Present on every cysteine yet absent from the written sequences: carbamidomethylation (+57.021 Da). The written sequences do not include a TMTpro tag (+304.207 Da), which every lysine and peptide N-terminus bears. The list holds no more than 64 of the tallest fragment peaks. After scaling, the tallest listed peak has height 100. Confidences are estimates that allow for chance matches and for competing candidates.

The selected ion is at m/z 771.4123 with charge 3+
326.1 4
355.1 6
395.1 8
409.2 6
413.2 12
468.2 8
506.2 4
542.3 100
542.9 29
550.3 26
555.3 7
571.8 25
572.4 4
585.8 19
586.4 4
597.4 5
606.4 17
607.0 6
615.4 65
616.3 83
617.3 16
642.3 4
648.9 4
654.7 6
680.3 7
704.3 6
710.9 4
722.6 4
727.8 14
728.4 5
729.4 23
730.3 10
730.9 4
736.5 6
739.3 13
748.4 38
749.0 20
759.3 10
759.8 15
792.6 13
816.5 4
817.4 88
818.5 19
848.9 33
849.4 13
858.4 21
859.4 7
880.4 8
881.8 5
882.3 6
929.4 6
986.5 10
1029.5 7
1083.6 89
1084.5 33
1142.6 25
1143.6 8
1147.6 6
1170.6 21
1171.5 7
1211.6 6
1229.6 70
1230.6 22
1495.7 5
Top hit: SGTPGLPDLSPGAELPACLR
ID confidence: 99%
Formula: C94[13C]7H167N25[15N]2O32S
Monoisotopic mass: 2311.2167 Da
Explained intensity: 81%
Bonds covered: 11 of 19
Protein match: Exoenzymes regulatory protein AepA in lipid-linked oligosaccharide synthesis cluster (KY5_1166c, A0A291Q3Y6)
Protein positions: 520-539
Organism: Streptomyces formicae
Neutral mass: 2311.215 Da
Marked peaks: {"542.3": "y10 2+", "550.3": "b3", "571.8": "b9 2+", "585.8": "y11 2+", "606.4": "b10-H2O 2+", "615.4": "b10 2+", "616.3": "y5", "617.3": "y5 M+1", "642.3": "y12 2+", "704.3": "b5", "727.8": "b13 2+", "729.4": "y6", "730.3": "y6 M+1", "739.3": "y14-H2O 2+", "748.4": "y14 2+", "792.6": "b14 2+", "817.4": "b6", "818.5": "b6 M+1", "848.9": "b15 2+", "858.4": "y7", "859.4": "y7 M+1", "881.8": "y17 2+", "929.4": "y8", "986.5": "y9", "1029.5": "b8", "1083.6": "y10", "1084.5": "y10 M+1", "1142.6": "b9", "1143.6": "b9 M+1", "1170.6": "y11", "1171.5": "y11 M+1", "1211.6": "b10-H2O", "1229.6": "b10", "1230.6": "b10 M+1", "1495.7": "y14"}

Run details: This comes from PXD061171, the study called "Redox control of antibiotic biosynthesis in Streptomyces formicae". organism=Streptomyces formicae. Sample details: material: whole-cell biomass; medium: SFM agar; time: 5 days growth. The proteins were cleaved with trypsin. Instrument and fragmentation method: Orbitrap Eclipse, CID. Fragment m/z values are accurate only to about 0.5.